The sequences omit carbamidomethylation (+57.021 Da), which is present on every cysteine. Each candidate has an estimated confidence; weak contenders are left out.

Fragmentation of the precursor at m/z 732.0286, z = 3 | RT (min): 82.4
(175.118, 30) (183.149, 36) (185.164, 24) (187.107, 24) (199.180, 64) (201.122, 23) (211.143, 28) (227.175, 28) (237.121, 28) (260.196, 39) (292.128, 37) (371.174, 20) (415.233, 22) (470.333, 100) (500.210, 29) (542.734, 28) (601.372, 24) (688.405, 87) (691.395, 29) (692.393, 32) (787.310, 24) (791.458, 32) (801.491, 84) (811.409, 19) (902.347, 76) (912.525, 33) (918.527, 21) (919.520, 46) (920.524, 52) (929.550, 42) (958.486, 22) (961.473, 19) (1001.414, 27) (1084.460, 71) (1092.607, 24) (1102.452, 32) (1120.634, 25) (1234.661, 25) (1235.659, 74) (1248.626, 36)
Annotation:
y2	260.196
y4	470.333
y5	601.372
y6	688.405
y7	801.491
y8	929.550
y9	1092.607
b3	371.174
b4	500.210
b8	902.347
b9	1001.414
b10	1102.452
y8-NH3	912.525
b10-H2O	1084.460
int(PL-CO)	183.149
int(IL-CO)	199.180
int(VT)	201.122
int(PL)	211.143
int(IL)	227.175
int(YQ)	292.128
Proposed peptide: CPLETGEDVTYQLSMPILK (99%)
PTMs: only the fixed ones; Theoretical neutral mass: 2193.0697 Da; Mass error: -2.6 ppm; Explained intensity: 60%; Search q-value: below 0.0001; Precursor neutral mass: 2193.064 Da; Stretches of unproven order: C1-L3, T5-D8, P16-I17, L18-K19

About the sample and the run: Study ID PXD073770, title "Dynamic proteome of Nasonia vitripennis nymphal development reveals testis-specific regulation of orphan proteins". Biological source: Nasonia vitripennis. Digestion: trypsin. The instrument was Q Exactive HF.